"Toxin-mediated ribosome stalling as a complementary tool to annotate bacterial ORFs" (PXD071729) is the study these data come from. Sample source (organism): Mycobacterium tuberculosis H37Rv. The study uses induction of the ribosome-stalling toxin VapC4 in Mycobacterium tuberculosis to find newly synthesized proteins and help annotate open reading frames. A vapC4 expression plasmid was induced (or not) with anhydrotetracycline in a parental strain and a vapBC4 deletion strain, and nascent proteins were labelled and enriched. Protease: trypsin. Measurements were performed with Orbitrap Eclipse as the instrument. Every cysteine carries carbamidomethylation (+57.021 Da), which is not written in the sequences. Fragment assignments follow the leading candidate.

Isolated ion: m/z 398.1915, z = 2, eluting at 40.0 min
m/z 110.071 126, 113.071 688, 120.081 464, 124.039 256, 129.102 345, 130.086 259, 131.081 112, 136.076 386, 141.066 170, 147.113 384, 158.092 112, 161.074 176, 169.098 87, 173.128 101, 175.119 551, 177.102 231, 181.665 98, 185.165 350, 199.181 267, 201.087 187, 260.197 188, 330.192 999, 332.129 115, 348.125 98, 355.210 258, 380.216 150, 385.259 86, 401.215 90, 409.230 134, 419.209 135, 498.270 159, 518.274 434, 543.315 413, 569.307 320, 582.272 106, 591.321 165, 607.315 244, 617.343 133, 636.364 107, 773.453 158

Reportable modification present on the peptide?
Yes, oxidation on M5.

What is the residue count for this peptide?
Residues: 7.

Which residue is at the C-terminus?
Lysine, K.

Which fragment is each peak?
518.274 -> y4-H2O, 543.315 -> y5-CH4SO, 147.113 -> y1, 129.102 -> y1-H2O, 130.086 -> y1-NH3, 607.315 -> y5, 260.197 -> y2, 161.074 -> a2

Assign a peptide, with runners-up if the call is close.
GMAEM(+15.99)LK - probable; or GM(+15.99)AEMLK - outside chance
Positional isomers that this scan does not fully resolve.

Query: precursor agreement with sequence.
The m/z should be 398.1906 in theory, so the error is +2.3 ppm.